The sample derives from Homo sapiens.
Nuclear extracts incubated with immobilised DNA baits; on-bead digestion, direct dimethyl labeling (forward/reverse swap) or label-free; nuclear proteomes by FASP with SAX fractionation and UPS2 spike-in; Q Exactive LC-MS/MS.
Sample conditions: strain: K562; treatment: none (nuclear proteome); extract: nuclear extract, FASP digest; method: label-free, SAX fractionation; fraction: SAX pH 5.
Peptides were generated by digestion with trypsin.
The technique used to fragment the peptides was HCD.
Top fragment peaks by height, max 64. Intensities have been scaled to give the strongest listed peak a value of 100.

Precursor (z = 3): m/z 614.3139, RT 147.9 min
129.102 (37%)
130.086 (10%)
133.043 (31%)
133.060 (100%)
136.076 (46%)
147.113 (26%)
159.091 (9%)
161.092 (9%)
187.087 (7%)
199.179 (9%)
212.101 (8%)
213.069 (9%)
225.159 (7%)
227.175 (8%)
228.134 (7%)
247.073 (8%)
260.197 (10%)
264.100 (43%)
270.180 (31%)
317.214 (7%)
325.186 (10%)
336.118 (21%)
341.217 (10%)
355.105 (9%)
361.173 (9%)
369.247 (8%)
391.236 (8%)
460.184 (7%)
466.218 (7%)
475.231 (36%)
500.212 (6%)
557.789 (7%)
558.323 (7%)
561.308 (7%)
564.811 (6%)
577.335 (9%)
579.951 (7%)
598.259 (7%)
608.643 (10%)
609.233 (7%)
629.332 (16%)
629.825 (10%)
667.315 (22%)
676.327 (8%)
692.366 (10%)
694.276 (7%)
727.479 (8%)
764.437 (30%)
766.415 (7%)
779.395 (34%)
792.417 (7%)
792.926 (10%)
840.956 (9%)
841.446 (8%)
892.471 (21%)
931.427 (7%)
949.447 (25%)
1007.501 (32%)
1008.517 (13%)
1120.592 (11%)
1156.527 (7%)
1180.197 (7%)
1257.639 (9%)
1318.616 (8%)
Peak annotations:
- 147.113: y1
- 260.197: y2
- 391.236: y3
- 577.335: y5
- 692.366: y6
- 779.395: y7
- 892.471: y8
- 1007.501: y9
- 1120.592: y10
- 1257.639: y11
- 629.332: y11 2+
- 792.417: y14 2+
- 840.956: y15 2+
- 361.173: b6 2+
- 949.447: b8
- 475.231: b8 2+
- 676.327: b12 2+
- 129.102: y1-H2O
- 130.086: y1-NH3
- 355.105: b3-NH3
- 931.427: b8-H2O
- 466.218: b8-H2O 2+
- 667.315: b12-H2O 2+
- 133.043: a1
- 608.643: prec-NH3 3+
- 325.186: internal PNL
- 792.926: y14 2+ M+1
First choice: C[+57.0215]PNLVHLDLSDSVMLK
P(correct): 99%
Modifications: carbamidomethylation on C1
Calculated mass: 1839.9223 Da
Error: -1.3 ppm
Matched intensity: 46%
Bond coverage: 13 of 15
From protein: S-phase kinase-associated protein 2 (SKP2, Q13309)
Taxon: Homo sapiens
Order taken from the database: N3-V5